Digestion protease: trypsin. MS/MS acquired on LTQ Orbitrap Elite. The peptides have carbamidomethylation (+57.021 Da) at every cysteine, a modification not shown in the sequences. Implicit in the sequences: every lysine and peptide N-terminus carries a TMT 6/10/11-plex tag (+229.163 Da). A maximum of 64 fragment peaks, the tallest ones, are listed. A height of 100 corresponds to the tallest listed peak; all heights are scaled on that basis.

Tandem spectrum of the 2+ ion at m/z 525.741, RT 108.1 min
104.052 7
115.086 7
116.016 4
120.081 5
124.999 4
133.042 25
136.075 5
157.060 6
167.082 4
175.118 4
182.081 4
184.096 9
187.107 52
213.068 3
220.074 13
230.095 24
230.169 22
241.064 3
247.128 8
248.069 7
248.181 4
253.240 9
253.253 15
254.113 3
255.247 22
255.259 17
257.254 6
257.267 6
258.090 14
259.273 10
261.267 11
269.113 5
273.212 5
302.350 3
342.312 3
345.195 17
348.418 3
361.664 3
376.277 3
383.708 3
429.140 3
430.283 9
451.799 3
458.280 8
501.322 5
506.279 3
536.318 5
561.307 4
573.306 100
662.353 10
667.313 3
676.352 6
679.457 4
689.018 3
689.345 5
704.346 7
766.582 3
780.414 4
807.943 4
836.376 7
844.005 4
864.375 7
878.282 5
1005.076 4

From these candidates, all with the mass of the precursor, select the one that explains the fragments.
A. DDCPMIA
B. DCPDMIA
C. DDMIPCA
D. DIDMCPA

Best fit: D
Number of matched b and y ions: 1 for A, 1 for B, 2 for C and 6 for D.

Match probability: 0.90
Peak identities: imm. M at 104.052; imm. C(cam) at 133.042; y2 at 187.107; intact tag at 230.169; b1 at 345.195; a2 at 430.283; b2 at 458.280; b3 at 573.306; a4 at 676.352; b4 at 704.346; a5 at 836.376; b5 at 864.375